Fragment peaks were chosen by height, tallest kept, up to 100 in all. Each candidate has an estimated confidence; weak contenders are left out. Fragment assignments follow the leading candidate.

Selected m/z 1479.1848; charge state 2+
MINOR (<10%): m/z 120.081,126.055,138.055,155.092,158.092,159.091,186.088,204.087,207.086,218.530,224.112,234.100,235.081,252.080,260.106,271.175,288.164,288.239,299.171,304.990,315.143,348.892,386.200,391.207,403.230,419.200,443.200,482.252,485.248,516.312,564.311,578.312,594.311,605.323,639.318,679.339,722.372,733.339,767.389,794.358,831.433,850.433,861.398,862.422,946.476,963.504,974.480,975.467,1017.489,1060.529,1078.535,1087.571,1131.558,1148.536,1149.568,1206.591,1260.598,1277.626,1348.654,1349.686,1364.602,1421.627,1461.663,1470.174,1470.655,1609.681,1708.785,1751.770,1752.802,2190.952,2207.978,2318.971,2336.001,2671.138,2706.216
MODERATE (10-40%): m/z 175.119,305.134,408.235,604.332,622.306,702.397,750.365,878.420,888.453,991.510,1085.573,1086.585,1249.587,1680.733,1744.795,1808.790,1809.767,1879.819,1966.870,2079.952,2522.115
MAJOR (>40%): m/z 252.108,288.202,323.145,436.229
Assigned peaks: y2 288.202, b4 436.229, b2 252.108, b3 323.145, y19 1966.870, y10 1249.587, b7 878.420, y1 175.119, b3-H2O 305.134, y7 888.453, y17 1808.790, b8 991.510, b6 750.365, b5 622.306, a4 408.235, y20 2079.952, y5 702.397, y15 1680.733, y23 2522.115, y18 1879.819, y14 1609.681, y21 2207.978, a5 594.311, y3 403.230, internal NAI 299.171, b2-NH3 235.081, b10-H2O 1131.558, b7-NH3 861.398, b12 1277.626, b10 1149.568, b13 1348.654, y16 1751.770, b9 1078.535, y12 1421.627, internal WQQ 443.200, internal WQ 315.143, p-NH3²⁺ 1470.655, b11 1206.591, immonium W 159.091, y2-NH3 271.175, b6-NH3 733.339, y21-NH3 2190.952, b9-H2O 1060.529, y1-NH3 158.092, a2 224.112, b8-NH3 974.480, internal NA 186.088, y8 1017.489, p-H2O²⁺ 1470.174, b4-NH3 419.200, b17 1708.785, y9 1148.536, y11 1364.602, y4 516.312, y25 2706.216, internal AMG 260.106, y6 831.433, a7 850.433, b12-NH3 1260.598, b2-H2O 234.100, y3-NH3 386.200, internal NAIW 485.248, a6 722.372
Sequence: HNAIWQQISAGAAMGGDTMEGEWIDLR
P(correct): 98%
Mods: none
Chemical formula: C127H193N37O41S2
Calculated mass: 2956.3596 Da
Precursor mass error: -1.5 ppm
Intensity explained: 82%
Bonds covered: 24 of 26
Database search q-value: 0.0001
Protein match: Glycylpeptide N-tetradecanoyltransferase 2 (Nmt2, O70311)
Residues: 83-109
Neutral mass: 2956.355 Da
Residues the ladder does not order: H1-N2, M14-G15

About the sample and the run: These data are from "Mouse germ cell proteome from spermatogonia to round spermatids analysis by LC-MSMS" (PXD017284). The specimen is from Mus musculus. The protease here was trypsin. Spectra were acquired by HCD fragmentation; the instrument was Q Exactive HF.